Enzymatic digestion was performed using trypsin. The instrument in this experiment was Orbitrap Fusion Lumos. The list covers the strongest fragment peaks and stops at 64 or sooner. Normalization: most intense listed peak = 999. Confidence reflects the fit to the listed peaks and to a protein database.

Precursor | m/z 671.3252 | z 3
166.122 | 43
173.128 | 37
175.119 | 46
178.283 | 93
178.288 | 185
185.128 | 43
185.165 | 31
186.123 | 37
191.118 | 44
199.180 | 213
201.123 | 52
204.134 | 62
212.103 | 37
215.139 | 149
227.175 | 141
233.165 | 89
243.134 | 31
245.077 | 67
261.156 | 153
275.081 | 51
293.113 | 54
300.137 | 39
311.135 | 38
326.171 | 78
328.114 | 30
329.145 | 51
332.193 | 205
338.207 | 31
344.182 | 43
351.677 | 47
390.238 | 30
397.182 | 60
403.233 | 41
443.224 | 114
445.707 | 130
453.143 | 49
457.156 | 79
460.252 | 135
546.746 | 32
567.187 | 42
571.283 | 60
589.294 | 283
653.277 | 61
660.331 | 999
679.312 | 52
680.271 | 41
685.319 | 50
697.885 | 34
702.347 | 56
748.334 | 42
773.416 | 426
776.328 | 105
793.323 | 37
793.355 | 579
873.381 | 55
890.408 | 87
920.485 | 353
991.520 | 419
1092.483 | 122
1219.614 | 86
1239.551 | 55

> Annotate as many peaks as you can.
204.13 (y2 +GK), 261.16 (y3 +G), 332.19 (y4 +A), 460.25 (y5 +Q), 589.29 (y6 +E), 660.33 (y7 +A), 773.42 (y8 +L), 920.49 (y9 +F), 991.52 (y10 +A), 1219.61 (y12 +PM), 227.18 (b2 +LL), 390.24 (b3 +Y), 679.31 (b5 +EC(cam)), 793.36 (b6 +N), 890.41 (b7 +P), 1092.48 (b9 +MA), 1239.55 (b10 +F), 186.12 (y2-H2O), 443.22 (y5-NH3), 571.28 (y6-H2O), 776.33 (b6-NH3), 873.38 (b7-NH3), 199.18 (a2), 185.13 (internal LA), 212.10 (internal NP), 275.08 (internal C(cam)N), 293.11 (internal YE), 300.14 (internal PMA), 311.14 (internal AEQ-H2O), 329.15 (internal AEQ), 403.23 (internal AFLA), 453.14 (internal YEC(cam)), 567.19 (internal YEC(cam)N)

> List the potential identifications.
  LLYEC(cam)NPMAFLAEQAGGK | 99%

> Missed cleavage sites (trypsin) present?
Missed sites: 0.

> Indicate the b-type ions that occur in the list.
b2, b3, b5, b6, b7, b9 and b10.